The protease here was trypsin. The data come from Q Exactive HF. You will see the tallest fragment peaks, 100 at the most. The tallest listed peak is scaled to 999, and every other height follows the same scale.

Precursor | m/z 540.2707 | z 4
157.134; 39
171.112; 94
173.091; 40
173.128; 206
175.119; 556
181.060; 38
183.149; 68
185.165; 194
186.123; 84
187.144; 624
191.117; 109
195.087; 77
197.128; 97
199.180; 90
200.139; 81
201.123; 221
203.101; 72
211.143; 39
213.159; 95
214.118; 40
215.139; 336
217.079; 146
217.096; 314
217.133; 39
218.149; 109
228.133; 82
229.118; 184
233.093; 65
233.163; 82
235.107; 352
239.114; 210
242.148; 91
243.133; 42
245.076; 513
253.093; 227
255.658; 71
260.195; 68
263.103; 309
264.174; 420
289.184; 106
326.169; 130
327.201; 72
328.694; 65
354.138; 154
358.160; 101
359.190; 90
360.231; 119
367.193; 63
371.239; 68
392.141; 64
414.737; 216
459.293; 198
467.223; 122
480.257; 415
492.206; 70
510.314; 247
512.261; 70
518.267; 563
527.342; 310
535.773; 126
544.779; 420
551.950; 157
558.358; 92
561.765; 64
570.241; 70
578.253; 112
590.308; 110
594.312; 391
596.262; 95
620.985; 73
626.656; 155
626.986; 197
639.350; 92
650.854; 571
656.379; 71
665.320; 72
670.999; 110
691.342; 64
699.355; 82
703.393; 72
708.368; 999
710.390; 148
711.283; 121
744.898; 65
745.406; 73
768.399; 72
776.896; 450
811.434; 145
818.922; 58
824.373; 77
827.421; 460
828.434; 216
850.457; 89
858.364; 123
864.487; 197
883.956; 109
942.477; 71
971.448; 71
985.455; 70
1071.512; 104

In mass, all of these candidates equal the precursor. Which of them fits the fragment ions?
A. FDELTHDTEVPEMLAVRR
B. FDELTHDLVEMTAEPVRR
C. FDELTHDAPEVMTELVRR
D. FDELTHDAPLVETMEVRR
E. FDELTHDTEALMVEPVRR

Answer: B
Looking at matched b and y ions, we get 12 for A, 21 for B, 13 for C, 12 for D and 16 for E.

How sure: secure, 99%
Peak labels: 173.09 is int. TA, 175.12 is y_1, 185.17 is int. LV-CO, 187.14 is int. LT-CO, 197.13 is int. PV, 201.12 is int. DL-CO, 213.16 is int. LV, 215.14 is int. LT, 229.12 is int. DL, 233.09 is int. MT, 235.11 is a_2, 239.11 is int. TH, 243.13 is int. EL, 245.08 is int. DE, 253.09 is int. HD, 255.66 is y_4-NH3(2+), 263.10 is b_2, 264.17 is y_4(2+), 326.17 is int. EPV, 328.69 is y_5(2+), 354.14 is int. THD, 358.16 is int. DEL, 392.14 is b_3, 414.74 is y_7(2+), 467.22 is int. LTHD, 480.26 is y_8(2+), 510.31 is y_4-NH3, 518.27 is y_13(3+), 527.34 is y_4, 535.77 is precursor-H2O(4+), 544.78 is y_9(2+), 551.95 is y_14(3+), 594.31 is y_10(2+), 639.35 is y_5-NH3, 650.85 is y_11(2+), 656.38 is y_5, 671.00 is y_17(3+), 699.36 is y_12-H2O(2+), 708.37 is y_12(2+), 710.39 is y_6-NH3, 776.90 is y_13(2+), 811.43 is y_7-NH3, 827.42 is y_14(2+), 858.36 is b_7, 883.96 is y_15(2+), 942.48 is y_8-NH3, 971.45 is b_8, 1071.51 is y_9-NH3